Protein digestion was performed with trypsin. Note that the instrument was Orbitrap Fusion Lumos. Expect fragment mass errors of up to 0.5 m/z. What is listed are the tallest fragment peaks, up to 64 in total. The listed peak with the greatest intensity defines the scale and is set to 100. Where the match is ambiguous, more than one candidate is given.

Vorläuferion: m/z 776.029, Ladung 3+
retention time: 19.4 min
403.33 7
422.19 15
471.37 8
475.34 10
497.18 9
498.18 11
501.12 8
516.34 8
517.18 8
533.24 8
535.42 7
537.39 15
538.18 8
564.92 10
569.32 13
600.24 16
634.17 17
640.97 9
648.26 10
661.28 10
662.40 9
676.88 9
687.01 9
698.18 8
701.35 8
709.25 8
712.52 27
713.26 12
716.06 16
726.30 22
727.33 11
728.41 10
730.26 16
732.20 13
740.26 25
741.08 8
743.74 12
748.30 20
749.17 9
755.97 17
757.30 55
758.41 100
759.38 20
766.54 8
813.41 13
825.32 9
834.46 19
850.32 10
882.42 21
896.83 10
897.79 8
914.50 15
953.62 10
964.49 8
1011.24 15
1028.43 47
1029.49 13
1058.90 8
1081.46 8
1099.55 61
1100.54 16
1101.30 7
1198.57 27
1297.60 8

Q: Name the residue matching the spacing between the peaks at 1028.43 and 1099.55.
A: Gap: 71.12 | Match: alanine (A) | Residue mass: 71.04

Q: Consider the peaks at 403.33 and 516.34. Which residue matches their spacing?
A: The residue matching the gap of 113.01 is leucine or isoleucine (L/I), residue mass 113.08.

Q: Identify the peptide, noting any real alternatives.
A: ASEDLKTHM(+15.99)VVANTM(+15.99)EDFQK
How sure: 0.99

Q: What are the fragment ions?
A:
- 403.33: b(4)
- 422.19: y(3)
- 516.34: b(5)
- 537.39: y(4)
- 564.92: b(10)++
- 757.30: b(14)++
- 813.41: y(6)
- 882.42: b(8)
- 914.50: y(7)
- 1028.43: y(8)
- 1081.46: y(9)-H2O or b(19)-H2O++
- 1099.55: y(9)
- 1100.54: y(9) iso1
- 1198.57: y(10)
- 1297.60: y(11)

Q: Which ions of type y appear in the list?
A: y3, y4, y6, y7, y8, y9, y10 and y11.

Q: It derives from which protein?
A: Bifunctional glutamate/proline--tRNA ligase (EPRS1, P07814), residues 1416 to 1435.